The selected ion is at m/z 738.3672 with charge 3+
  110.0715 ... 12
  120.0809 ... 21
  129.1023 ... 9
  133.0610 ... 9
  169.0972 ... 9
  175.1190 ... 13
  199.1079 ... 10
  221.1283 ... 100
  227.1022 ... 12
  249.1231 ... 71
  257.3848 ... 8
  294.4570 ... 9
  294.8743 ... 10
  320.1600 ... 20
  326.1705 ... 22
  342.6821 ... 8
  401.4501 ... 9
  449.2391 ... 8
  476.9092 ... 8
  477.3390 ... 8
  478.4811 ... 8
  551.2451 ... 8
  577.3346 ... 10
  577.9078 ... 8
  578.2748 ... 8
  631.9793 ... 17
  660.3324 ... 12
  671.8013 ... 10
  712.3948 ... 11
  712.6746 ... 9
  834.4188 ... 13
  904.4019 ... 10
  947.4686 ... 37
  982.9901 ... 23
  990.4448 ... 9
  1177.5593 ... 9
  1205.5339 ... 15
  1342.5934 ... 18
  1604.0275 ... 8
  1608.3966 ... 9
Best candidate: TFAPEVILHSQSQDEEQVR, probability 0.90
Modified residues: none; Mass error: +1.7 ppm; Matched intensity: 72%; Backbone bonds with an ion: 8 of 18; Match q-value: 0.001; Protein's organism: Phaffia rhodozyma; Observed mass: 2212.080 Da; Stretches of unproven order: T1-F2, P4-E5, V6-L8, S10-Q11, S12-D14, E15-V18
Annotation: immonium H = 110.07, immonium F = 120.08, int. AP = 169.10, y1 = 175.12, int. PE-CO = 199.11, a2 = 221.13, int. PE = 227.10, b2 = 249.12, b3 = 320.16, int. PEV = 326.17, y9-NH3 2+ = 551.25, y16 3+ = 631.98, y5 = 660.33, y11 2+ = 671.80, y14 2+ = 834.42, y16 2+ = 947.47, y17 2+ = 982.99, y8 = 990.44, y10 = 1205.53, y11 = 1342.59

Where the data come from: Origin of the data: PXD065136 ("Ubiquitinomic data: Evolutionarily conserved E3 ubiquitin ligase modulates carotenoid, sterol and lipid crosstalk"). Species of origin: Phaffia rhodozyma. Experimental condition: strain: CBS 6938; material: cells; time: 12 h culture; extract: K-ε-GG ubiquitin remnant peptide enrichment. The enzyme used for digestion was trypsin. Precursors were fragmented using HCD; instrument: Q Exactive HF-X.